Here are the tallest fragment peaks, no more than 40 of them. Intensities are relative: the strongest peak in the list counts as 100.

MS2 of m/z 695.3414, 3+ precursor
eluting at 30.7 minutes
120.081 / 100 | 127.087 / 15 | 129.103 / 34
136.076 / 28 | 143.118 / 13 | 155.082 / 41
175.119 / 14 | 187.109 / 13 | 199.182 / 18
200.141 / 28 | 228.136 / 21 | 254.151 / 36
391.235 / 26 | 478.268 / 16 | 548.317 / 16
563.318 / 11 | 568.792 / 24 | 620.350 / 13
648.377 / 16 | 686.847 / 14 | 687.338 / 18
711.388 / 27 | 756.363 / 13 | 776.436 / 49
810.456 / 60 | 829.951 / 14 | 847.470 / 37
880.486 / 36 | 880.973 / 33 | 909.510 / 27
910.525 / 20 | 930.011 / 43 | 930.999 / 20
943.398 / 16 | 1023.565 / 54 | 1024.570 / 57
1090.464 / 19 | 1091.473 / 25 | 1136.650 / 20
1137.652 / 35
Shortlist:
1. GPSYHQASDFFAGAAVSPFK (probable)
Elemental formula: C97H134N24O28
Calculated mass: 2082.9799 Da
Error: +10.8 ppm
Cleavages seen: 8 of 19
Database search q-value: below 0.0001
Protein match: Methylenetetrahydrofolate reductase (DEACI_0514, A0A8S0X389)
Protein's organism: Acididesulfobacillus acetoxydans
Observed mass: 2083.002 Da
Order not shown by the fragments: G1-P2, S3-D9, G13-A14, A15-V16, P18-K20
Fragment annotation:
391.235 y3
478.268 y4
648.377 y6
776.436 y8
847.470 y9
155.082 b2
943.398 b9
1090.464 b10
129.103 y1-H2O
127.087 a2
120.081 imm F
136.076 imm Y
1091.473 b10 13C
Likely co-fragmented peptide: GPVLNVVYPIYR [z=2] - y1 175.119, b3 254.151, y5 711.388, y6 810.456, y8 1023.565, y9 1136.650

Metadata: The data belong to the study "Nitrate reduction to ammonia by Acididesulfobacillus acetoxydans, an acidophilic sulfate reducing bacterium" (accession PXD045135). The sample analysed here came from Acididesulfobacillus acetoxydans. Recorded for this sample: strain: DSM 29876; material: cells; medium: anoxic basal medium with glycerol and yeast extract; time: mid-exponential phase; treatment: nitrate as electron acceptor (20 mM nitrate). The peptides result from digestion with trypsin. Data were collected with HCD fragmentation on Orbitrap Exploris 480.